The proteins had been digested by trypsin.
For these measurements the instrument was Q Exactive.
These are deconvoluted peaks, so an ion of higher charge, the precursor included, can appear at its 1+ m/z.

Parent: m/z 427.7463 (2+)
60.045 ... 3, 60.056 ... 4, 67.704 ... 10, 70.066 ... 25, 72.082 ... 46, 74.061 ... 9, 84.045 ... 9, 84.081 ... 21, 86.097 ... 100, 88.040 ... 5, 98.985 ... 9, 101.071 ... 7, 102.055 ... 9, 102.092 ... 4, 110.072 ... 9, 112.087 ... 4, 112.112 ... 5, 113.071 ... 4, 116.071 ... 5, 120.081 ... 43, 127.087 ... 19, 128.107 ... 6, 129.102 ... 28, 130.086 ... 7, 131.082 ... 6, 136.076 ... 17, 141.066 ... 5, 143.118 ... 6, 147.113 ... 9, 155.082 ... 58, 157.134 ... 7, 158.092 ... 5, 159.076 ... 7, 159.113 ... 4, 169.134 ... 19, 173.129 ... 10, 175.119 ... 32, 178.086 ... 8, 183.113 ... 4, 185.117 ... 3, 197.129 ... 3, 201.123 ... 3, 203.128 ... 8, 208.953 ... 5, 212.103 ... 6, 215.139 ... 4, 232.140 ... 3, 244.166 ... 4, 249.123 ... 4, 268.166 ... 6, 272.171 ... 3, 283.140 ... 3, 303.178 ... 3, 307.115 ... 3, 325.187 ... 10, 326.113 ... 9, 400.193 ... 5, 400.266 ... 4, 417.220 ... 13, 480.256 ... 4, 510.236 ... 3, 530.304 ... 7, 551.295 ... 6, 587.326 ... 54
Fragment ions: 175.12 is y1 +R, 232.14 is y2 +G, 303.18 is y3 +A, 417.22 is y4 +N, 530.30 is y5 +I, 587.33 is y6 +G, 155.08 is b2 +[Delta:H(2)C(2)]-AG, 268.17 is b3 +I, 325.19 is b4 +G, 158.09 is y1-NH3, 400.19 is y4-NH3, 70.07 is a1, 127.09 is a2, 86.10 is imm. L/I, 112.09 is imm. R-NH3
Leading candidate: [Delta:H(2)C(2)]-AGIGINAGR (confidence 0.85) or anything else (confidence 0.15)
Calculated monoisotopic mass: 853.4770 Da
Error: +1.2 ppm
Matched intensity: 45%
Backbone bonds with an ion: 7 of 8
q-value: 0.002
Precursor neutral mass: 853.478 Da
Residues whose order the peaks leave open: A1-G2